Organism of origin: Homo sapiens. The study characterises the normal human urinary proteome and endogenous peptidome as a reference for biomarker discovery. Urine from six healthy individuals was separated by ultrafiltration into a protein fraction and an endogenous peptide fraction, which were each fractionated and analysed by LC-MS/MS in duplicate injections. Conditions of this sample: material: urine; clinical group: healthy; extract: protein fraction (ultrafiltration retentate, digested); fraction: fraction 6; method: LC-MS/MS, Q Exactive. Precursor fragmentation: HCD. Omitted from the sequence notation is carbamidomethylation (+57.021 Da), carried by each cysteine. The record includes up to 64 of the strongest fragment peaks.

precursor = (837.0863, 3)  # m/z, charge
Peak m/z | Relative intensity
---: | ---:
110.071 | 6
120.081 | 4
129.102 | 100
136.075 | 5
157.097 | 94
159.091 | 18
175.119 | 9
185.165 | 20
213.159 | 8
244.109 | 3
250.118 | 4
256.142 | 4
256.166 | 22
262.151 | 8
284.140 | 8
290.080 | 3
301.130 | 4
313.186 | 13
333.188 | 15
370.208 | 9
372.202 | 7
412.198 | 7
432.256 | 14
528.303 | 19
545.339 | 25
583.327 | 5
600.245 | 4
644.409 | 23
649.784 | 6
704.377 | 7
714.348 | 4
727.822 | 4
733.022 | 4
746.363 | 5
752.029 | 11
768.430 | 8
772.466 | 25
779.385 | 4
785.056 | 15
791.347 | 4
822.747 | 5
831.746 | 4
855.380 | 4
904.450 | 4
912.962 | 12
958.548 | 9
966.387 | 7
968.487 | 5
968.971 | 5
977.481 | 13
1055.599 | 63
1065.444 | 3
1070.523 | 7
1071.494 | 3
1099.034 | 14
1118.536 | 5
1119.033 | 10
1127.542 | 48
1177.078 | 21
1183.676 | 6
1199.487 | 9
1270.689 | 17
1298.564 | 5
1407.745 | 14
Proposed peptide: [Carbamyl]-IVGGWECEKHSQPWQVLVASR [0.99]
PTMs: carbamylation on the N-terminus
Calculated monoisotopic mass: 2508.2332 Da
Backbone bonds with an ion: 18 of 20
Protein match: Prostate-specific antigen (KLK3, P07288)
Precursor neutral mass: 2508.237 Da
Stretches of unproven order: C7-E8, S11-Q12
Annotated peaks:
110.071	imm(H)
129.102	a1
157.097	b1
159.091	imm(W)
175.119	y1
185.165	internal VL-CO
213.159	internal VL
244.109	internal GW
256.142	internal PW-CO
256.166	b2
262.151	y2
284.140	internal PW
290.080	internal EC
301.130	internal GGW
313.186	b3
333.188	y3
370.208	b4
412.198	internal QPW
432.256	y4
528.303	y9++
545.339	y5
583.327	y10-H2O++
644.409	y6
704.377	y12++
727.822	b12++
733.022	y18+++
752.029	y19+++
768.430	y13++
772.466	y7
785.056	y20+++
904.450	y15-NH3++
912.962	y15++
958.548	y8
968.971	y16-NH3++
977.481	y16++
1055.599	y9
1070.523	y17++
1099.034	y18++
1118.536	y19-H2O++
1119.033	y19-NH3++
1127.542	y19++
1177.078	y20++
1270.689	y11
1407.745	y12